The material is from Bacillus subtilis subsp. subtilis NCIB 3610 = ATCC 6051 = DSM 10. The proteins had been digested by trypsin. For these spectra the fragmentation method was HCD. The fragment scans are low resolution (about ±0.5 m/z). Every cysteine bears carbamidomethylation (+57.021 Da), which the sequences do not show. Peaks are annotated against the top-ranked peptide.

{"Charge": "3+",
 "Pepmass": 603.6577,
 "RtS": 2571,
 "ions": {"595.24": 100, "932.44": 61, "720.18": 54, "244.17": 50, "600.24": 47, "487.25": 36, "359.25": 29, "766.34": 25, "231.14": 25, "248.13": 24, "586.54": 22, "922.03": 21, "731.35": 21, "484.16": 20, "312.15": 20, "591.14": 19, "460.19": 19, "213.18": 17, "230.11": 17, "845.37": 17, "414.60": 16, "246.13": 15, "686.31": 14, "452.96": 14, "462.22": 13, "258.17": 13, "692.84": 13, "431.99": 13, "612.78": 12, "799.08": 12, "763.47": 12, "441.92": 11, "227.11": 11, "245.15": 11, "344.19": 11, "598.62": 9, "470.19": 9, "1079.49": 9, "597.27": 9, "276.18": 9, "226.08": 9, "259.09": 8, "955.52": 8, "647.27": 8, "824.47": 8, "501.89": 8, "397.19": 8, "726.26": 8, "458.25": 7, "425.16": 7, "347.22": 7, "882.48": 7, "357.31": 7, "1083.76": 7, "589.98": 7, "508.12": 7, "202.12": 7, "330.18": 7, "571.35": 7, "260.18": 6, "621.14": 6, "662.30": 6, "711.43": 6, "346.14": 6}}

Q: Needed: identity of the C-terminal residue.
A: Lysine, written K.

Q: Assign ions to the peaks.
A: y3 (347.22), y4 (484.16), y7 (824.47), y8 (955.52), y9 (1083.76), y12^2 (720.18), y13^2 (763.47), y14^2 (799.08), b2 (213.18), b7 (726.26), y3-NH3 (330.18), y11-H2O^2 (662.30), b14-H2O^2 (766.34), y5 or b6 (597.27)

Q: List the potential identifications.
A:
1) VLASPEEQMNLIHSLK (prob. 0.99)